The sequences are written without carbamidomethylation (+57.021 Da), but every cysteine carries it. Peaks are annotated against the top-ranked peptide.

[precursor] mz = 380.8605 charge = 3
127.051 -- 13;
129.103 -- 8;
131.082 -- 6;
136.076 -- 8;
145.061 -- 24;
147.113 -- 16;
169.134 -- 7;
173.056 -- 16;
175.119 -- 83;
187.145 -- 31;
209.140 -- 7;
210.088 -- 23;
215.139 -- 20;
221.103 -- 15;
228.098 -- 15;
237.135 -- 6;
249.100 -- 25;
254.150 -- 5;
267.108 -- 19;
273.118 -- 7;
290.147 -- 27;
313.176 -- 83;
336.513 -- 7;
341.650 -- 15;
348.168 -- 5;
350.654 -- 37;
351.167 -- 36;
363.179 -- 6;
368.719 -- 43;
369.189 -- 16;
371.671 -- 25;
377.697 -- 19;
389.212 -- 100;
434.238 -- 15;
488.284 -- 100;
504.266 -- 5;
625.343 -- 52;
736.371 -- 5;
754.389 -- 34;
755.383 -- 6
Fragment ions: [(175.119, "y1"), (290.147, "y2"), (389.212, "y3"), (488.284, "y4"), (625.343, "y5"), (313.176, "y5++"), (754.389, "y6"), (377.697, "y6++"), (434.238, "y7++"), (173.056, "b2"), (273.118, "y2-NH3"), (736.371, "y6-H2O"), (504.266, "y9-H2O++"), (145.061, "a2"), (187.145, "TL-CO internal"), (209.140, "HV-CO internal"), (215.139, "TL internal"), (237.135, "HV internal"), (249.100, "EH-H2O internal"), (267.108, "EH internal")]
Leading candidate: DGTLEHVVDR (99%)
Modifications: none
Formula: C47H77N15O18
Theoretical neutral mass: 1139.5571 Da
Error: +2.2 ppm
Matched intensity: 69%
Bonds covered: 8 of 9
Protein match: D-isomer specific 2-hydroxyacid dehydrogenase family protein (BruAb1_0005, Q57G06)
Location: 305-314
Order not shown by the fragments: D1-G2

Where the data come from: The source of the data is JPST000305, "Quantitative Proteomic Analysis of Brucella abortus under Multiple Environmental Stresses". The sample originates from Brucella abortus. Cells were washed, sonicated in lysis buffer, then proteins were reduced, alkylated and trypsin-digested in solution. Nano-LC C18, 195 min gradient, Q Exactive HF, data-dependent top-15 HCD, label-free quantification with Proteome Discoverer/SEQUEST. Sample conditions: strain: 104-M; material: cells. The peptides come from proteins digested with trypsin.